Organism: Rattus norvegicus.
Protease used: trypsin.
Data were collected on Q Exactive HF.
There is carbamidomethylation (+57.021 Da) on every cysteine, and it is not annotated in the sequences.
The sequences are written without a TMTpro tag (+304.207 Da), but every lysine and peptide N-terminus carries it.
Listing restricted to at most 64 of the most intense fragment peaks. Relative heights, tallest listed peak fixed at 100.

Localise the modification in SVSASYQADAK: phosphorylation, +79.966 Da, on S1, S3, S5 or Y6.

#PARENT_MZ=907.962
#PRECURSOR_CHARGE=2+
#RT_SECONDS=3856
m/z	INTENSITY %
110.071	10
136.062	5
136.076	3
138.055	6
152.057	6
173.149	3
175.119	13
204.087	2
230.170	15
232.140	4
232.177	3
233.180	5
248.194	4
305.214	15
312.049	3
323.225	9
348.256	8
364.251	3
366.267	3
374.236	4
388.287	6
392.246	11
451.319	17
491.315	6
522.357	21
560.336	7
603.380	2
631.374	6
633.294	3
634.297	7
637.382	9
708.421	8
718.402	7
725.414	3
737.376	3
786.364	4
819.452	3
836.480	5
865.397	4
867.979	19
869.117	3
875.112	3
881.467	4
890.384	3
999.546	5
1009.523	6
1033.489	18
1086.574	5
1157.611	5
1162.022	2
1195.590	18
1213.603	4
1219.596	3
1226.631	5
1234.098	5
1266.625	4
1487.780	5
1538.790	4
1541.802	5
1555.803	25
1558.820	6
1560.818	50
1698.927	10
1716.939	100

It is on S3, making the peptide SVS[Phospho]ASYQADAK. Ion evidence (b1 at 392.246 and b2 at 491.315) fits S3, not S1. S3, not S5, is consistent with y7 at 1086.574 and y8 at 1157.611. The evidence from y6 at 999.546, y7 at 1086.574 and y8 at 1157.611 fits S3 and not Y6.

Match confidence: 99%
Marked peaks:
136.076: imm(Y)
305.214: tag ion
364.251: a1
392.246: b1
451.319: y1
491.315: b2
522.357: y2
560.336: b3-H3PO4
631.374: b4-H3PO4
637.382: y3
708.421: y4
718.402: b5-H3PO4
819.452: y5-NH3
836.480: y5
881.467: b6-H3PO4
999.546: y6
1009.523: b7-H3PO4
1086.574: y7
1157.611: y8
1195.590: b9-H3PO4
1226.631: y9-H3PO4
1266.625: b10-H3PO4